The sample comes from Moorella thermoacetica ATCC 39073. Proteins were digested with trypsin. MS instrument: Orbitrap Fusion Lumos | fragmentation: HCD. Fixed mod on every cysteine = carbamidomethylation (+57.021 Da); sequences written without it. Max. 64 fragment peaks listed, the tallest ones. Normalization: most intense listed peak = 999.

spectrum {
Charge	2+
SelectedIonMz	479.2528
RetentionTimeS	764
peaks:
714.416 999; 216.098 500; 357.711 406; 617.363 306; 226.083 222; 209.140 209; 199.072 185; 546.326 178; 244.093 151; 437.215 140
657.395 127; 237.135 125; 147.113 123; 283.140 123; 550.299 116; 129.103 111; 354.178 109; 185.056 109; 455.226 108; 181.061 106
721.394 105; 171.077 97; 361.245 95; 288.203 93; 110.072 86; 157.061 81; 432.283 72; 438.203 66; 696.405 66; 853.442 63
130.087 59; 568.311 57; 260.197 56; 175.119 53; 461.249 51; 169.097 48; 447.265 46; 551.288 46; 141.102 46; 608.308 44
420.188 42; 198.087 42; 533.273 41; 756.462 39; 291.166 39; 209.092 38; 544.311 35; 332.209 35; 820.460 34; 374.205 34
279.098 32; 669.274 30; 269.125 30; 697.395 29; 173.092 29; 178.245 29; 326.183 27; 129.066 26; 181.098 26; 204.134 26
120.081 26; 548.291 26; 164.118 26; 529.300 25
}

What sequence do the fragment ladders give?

The precursor ion at m/z 479.2528 carries charge 2+, so its neutral mass is 956.491 Da.

From a start of water plus a proton (19.018), the y ions read from the C-terminal end:
y1 147.113: +128.095 = K
y2 260.197: +113.084 = L/I
y3 361.245: +101.048 = T
y4 432.283: +71.038 = A
y5 546.326: +114.043 = N
y6 617.363: +71.037 = A
y7 714.416: +97.053 = P
Step from the final y ion to the whole peptide (MH+): 243.08 = tentatively D + Q, or E + N, or G + W, order unknown

The steps fix <243.08>PANATLK, where a mass stands for residues that they leave open. Leu and Ile weigh the same, so both are written L.

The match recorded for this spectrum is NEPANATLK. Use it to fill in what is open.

NE accounts for the 243.08 gap (calc. 243.086).
The peptide's calculated mass is 956.493 Da.

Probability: 99%
Matched peaks:
147.113: y1
260.197: y2
361.245: y3
432.283: y4
546.326: y5
617.363: y6
714.416: y7
357.711: y7++
244.093: b2
129.103: y1-H2O
130.087: y1-NH3
529.300: y5-NH3
696.405: y7-H2O
697.395: y7-NH3
226.083: b2-H2O
216.098: a2
141.102: internal PA-CO
169.097: internal PA
173.092: internal AT
283.140: internal PAN
354.178: internal PANA
455.226: internal PANAT
568.311: internal PANATL